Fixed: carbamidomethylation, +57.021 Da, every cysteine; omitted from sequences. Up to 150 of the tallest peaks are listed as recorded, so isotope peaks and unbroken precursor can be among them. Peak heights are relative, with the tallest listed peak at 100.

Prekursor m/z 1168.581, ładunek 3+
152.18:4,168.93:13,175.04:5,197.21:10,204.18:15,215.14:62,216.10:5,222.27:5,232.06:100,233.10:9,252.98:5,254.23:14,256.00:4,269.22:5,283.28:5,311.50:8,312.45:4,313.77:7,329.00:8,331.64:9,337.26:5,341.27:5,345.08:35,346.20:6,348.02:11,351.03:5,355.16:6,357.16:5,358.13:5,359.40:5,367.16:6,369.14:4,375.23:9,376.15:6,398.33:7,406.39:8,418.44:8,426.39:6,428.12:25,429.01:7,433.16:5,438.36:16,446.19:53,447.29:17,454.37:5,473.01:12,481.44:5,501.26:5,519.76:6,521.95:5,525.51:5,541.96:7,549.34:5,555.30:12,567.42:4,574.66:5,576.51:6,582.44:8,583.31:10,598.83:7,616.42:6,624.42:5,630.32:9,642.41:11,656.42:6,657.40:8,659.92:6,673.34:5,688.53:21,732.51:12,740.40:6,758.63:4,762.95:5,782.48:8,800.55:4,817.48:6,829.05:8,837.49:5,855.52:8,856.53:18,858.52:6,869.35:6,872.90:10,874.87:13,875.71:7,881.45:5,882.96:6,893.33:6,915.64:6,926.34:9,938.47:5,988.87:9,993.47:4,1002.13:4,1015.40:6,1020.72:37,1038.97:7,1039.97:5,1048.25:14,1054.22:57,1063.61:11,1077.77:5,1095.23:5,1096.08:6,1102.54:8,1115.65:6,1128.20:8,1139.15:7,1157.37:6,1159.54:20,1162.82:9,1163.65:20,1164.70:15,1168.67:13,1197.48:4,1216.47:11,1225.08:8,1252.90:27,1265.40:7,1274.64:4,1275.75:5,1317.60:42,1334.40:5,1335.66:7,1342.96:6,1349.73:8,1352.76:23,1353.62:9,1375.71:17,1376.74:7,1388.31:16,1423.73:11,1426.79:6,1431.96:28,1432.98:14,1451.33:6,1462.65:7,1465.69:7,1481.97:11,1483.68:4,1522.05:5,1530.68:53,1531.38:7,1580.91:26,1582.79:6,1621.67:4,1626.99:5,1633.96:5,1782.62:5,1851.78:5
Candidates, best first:
1. ACITPVSAAEGQEITTIEGLSPDGNHPVQVAWR: 0.90
Modifications: only the fixed ones; Molecular formula: C151H239N43O51S; Share of listed intensity explained: 36%; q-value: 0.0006; Observed mass: 3502.721 Da
Peak annotations:
175.04 y1
232.06 b2
345.08 b3
428.12 b4-18 or y7^2
446.19 b4
447.29 b4 13C
642.41 b6
688.53 y12^2
740.40 y6-18
837.49 y7-18
855.52 y7
881.45 y16^2
988.87 y18^2
1038.97 y19^2
1054.22 y30^3
1162.82 parent-18^3
1163.65 y10
1164.70 y10 13C
1252.90 y23^2
1317.60 y24^2
1352.76 y25^2
1375.71 y12
1376.74 y12 13C
1388.31 y26^2
1431.96 y27^2
1462.65 y13

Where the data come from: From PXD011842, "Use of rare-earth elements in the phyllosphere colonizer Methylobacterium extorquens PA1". Origin (species): Methylorubrum extorquens PA1. Sample conditions: strain: PA1; material: bacterial cells. Proteolytic enzyme: trypsin. Fragmentation by HCD; spectra measured on Orbitrap Fusion. Expect fragment mass errors of up to 0.5 m/z.